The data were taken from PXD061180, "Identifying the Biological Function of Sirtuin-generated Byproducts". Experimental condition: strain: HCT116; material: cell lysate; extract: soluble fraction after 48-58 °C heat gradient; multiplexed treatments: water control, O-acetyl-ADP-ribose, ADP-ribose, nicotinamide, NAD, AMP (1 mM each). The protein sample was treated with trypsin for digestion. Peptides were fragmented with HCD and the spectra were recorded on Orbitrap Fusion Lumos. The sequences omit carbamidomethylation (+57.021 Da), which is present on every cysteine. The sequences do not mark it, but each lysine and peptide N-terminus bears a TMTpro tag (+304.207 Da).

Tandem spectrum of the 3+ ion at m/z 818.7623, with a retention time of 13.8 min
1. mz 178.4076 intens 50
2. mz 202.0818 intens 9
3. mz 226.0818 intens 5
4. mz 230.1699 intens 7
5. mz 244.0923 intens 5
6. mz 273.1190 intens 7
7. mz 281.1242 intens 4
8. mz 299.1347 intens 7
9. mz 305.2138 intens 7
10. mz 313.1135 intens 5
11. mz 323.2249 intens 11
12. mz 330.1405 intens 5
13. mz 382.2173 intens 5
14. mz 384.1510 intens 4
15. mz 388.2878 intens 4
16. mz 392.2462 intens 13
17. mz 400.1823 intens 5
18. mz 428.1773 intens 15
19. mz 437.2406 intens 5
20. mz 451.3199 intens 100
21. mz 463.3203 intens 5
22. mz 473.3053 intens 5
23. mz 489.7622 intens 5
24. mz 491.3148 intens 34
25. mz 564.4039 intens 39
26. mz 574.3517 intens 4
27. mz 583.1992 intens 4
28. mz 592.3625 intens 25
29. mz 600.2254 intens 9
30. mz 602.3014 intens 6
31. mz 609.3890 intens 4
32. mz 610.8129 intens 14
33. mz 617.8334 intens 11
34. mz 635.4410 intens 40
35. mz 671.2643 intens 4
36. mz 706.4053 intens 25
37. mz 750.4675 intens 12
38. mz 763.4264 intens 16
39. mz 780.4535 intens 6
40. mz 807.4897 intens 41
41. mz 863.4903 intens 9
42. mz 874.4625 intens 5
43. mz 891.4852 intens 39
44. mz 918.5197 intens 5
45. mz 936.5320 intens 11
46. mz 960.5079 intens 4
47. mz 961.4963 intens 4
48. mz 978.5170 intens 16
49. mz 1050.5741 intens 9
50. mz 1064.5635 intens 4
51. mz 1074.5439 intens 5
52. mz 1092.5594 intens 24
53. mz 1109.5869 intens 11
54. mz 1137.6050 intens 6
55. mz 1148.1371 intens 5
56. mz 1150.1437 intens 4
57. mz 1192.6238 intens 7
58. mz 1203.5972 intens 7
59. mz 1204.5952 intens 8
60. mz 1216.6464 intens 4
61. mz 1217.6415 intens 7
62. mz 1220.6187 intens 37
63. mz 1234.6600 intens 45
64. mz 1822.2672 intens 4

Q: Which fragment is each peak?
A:
| m/z | ion |
|---|---|
| 451.3199 | y1 +K |
| 564.4039 | y2 +I |
| 635.4410 | y3 +A |
| 750.4675 | y4 +D |
| 807.4897 | y5 +G |
| 936.5320 | y6 +E |
| 1050.5741 | y7 +N |
| 1137.6050 | y8 +S |
| 1234.6600 | y9 +P |
| 617.8334 | y9(2+) |
| 392.2462 | b1 +S |
| 491.3148 | b2 +V |
| 592.3625 | b3 +T |
| 706.4053 | b4 +N |
| 763.4264 | b5 +G |
| 891.4852 | b6 +Q |
| 978.5170 | b7 +S |
| 1092.5594 | b8 +N |
| 1220.6187 | b9 +Q |
| 918.5197 | y6-18 |
| 1216.6464 | y9-18 |
| 1217.6415 | y9-17 |
| 473.3053 | b2-18 |
| 574.3517 | b3-18 |
| 874.4625 | b6-17 |
| 960.5079 | b7-18 |
| 961.4963 | b7-17 |
| 1074.5439 | b8-18 |
| 1203.5972 | b9-17 |
| 463.3203 | a2 |
| 863.4903 | a6 |
| 1064.5635 | a8 |
| 1192.6238 | a9 |
| 202.0818 | internal SN |
| 226.0818 | internal NE-18 |
| 244.0923 | internal NE |
| 273.1190 | internal TNG |
| 281.1242 | internal PSN-18 |
| 299.1347 | internal PSN |
| 330.1405 | internal QSN |
| 428.1773 | internal PSNE |
| 600.2254 | internal PSNEGD |
| 305.2138 | tag ion |
| 1204.5952 | b9-17 M+1 |

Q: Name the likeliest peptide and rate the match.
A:
1. SVTNGQSNQPSNEGDAIK [0.99]

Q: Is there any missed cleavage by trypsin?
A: None.